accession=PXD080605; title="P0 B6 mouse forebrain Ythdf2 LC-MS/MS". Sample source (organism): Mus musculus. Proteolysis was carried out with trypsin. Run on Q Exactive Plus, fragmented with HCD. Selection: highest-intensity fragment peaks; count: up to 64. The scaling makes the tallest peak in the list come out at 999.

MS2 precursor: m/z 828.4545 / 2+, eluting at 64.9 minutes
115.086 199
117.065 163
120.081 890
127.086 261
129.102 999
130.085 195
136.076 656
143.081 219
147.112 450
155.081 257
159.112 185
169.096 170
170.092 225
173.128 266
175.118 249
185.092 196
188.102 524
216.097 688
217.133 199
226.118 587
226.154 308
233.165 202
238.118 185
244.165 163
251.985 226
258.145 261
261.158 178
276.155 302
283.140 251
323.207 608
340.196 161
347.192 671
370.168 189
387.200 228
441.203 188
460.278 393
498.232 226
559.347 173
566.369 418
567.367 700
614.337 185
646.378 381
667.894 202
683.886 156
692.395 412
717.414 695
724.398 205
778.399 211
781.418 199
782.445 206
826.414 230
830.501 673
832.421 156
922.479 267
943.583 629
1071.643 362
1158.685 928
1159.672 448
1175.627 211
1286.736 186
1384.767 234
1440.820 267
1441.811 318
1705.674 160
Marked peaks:
147.112 y1 +K
276.155 y2 +E
347.192 y3 +A
460.278 y4 +I
559.347 y5 +V
646.378 y6 +S
717.414 y7 +A
830.501 y8 +L
943.583 y9 +L
1071.643 y10 +Q
1158.685 y11 +S
1286.736 y12 +Q
692.395 y13^2+ +P
1440.820 y14 +G
216.097 b2 +(cam)-SA
370.168 b4 +GP
498.232 b5 +Q
826.414 b8 +SQL
129.102 y1-H2O
130.085 y1-NH3
258.145 y2-H2O
683.886 y13-NH3^2+
922.479 b9-NH3
117.065 a1
188.102 a2
127.086 internal-GP-CO
155.081 internal-GP
226.118 internal-PQ
283.140 internal-GPQ
Best candidate: (cam)-SAGPQSQLLASVIAEK
P(correct): 0.60
Other possibilities: something else, probability 0.40
Neutral mass: 1654.894 Da